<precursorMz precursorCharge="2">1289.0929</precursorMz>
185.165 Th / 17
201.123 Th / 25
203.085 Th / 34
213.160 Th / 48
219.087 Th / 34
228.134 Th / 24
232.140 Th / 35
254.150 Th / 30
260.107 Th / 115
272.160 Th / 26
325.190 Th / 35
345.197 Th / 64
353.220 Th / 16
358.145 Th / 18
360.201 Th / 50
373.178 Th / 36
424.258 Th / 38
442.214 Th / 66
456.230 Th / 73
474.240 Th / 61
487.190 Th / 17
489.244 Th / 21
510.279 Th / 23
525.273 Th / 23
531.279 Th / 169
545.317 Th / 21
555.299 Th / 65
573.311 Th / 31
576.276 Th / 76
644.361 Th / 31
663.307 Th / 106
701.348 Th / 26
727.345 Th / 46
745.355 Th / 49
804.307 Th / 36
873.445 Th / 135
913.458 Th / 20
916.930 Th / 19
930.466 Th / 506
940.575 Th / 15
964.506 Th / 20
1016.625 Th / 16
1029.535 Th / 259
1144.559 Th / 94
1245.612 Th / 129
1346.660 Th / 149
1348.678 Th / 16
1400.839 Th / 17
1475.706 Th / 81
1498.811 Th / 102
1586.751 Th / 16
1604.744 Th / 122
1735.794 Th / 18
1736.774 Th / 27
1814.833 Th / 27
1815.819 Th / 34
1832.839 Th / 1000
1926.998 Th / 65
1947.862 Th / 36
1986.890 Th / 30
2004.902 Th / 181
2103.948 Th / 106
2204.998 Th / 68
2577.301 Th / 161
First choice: MAGLTVGDPMEETTDVGPLSSEQGR [99%]
Mods: none | Chemical formula: C105H173N29O42S2 | Theoretical neutral mass: 2576.1734 Da | Bonds covered: 21 of 24 | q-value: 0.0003 | Source protein: Succinate-semialdehyde dehydrogenase (NADP(+)) 1 (gabD1, A0ABY3YVQ3) | Protein positions: 292-316 | Species: Streptomyces rimosus
Annotated peaks: 1832.839 y17 | 930.466 y9 | 1029.535 y10 | 2004.902 y19 | 1346.660 y13 | 873.445 y8 | 1245.612 y12 | 1604.744 y15 | 260.107 b3 | 2103.948 y20 | 663.307 y6 | 1144.559 y11 | 1475.706 y14 | 576.276 y5 | 456.230 b5-H2O | 2204.998 y21 | 555.299 b6-H2O | 474.240 b5 | 360.201 y3 | 745.355 b8 | 727.345 b8-H2O | 1947.862 y18 | 232.140 y2 | 1815.819 y17-NH3 | 203.085 b2 | 573.311 b6 | 1986.890 y19-H2O | 254.150 int VGP | 1814.833 y17-H2O | 272.160 int GLT | 201.123 int TV | 545.317 a6 | 489.244 y4 | 916.930 y17^2+ | 358.145 int PME | 1735.794 y16 | 487.190 int PMEE | 1586.751 y15-H2O

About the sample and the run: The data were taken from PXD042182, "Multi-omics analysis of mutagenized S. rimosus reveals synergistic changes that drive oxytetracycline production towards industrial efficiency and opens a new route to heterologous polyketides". The sample material stems from Streptomyces rimosus subsp. rimosus. Sample details: material: cells. enzyme=trypsin. Instrument: Q Exactive HF. Charge deconvolution was applied to those fragments whose charge was readable.